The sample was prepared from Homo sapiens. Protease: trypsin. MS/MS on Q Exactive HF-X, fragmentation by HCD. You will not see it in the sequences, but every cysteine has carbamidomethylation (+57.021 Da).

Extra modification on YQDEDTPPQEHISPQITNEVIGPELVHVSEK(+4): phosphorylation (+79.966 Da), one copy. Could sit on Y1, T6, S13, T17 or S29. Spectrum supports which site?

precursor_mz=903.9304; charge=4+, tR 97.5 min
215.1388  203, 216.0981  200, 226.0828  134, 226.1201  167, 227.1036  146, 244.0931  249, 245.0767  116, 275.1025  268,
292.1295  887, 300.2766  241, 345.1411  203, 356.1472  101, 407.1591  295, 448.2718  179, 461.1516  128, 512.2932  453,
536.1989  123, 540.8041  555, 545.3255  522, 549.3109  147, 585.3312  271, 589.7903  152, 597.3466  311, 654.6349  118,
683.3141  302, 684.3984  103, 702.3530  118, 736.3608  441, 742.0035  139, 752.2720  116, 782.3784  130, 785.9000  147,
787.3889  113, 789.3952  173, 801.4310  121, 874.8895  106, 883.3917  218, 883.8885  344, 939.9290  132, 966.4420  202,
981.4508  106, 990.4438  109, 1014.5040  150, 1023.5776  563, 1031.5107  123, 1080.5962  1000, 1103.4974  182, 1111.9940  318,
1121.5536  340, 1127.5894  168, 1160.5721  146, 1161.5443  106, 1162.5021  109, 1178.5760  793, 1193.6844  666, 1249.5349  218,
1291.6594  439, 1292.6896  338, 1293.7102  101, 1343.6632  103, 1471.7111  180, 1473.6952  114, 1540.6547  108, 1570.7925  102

Position of the modification: S29. Written out: YQDEDTPPQEHISPQITNEVIGPELVHVS(ph)EK(+4). y9 at 1121.5536, y10 at 1178.5760 and y11 at 1291.6594 will fit S29 but will not fit T17. The signal assigned to y9 at 1121.5536, y10 at 1178.5760 and y11 at 1291.6594 is compatible with S29 and not with S13. Judged by y9 at 1121.5536, y10 at 1178.5760 and y11 at 1291.6594, the fit is to S29 and not to T6.

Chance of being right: 99%
Peak annotations: y10-H3PO4 = 1080.5962, b2 = 292.1295, y10 = 1178.5760, y11-H3PO4 = 1193.6844, y9-H3PO4 = 1023.5776, y10-H3PO4++ = 540.8041, y9-H3PO4++ = 512.2932, y11 = 1291.6594, b15++ iso1 = 883.8885, y9 = 1121.5536, b19++ = 1111.9940, y11-H3PO4++ = 597.3466, y5 = 683.3141, b3 = 407.1591, y5-H3PO4 = 585.3312, b2-NH3 = 275.1025, internal QD = 244.0931, b15++ = 883.3917, internal IT = 215.1388, internal TNE = 345.1411, internal TN = 216.0981, y4-H3PO4 = 448.2718, internal PQ = 226.1201, y10++ = 589.7903, internal PE = 227.1036, y10-H2O = 1160.5721, b16++ = 939.9290, y6 = 782.3784, internal DEDT = 461.1516, b4 = 536.1989, internal PPQEHI = 702.3530, b6 = 752.2720, internal DE = 245.0767, b17++ = 990.4438, b13 = 1540.6547, b17-H2O++ = 981.4508, y6-H3PO4 = 684.3984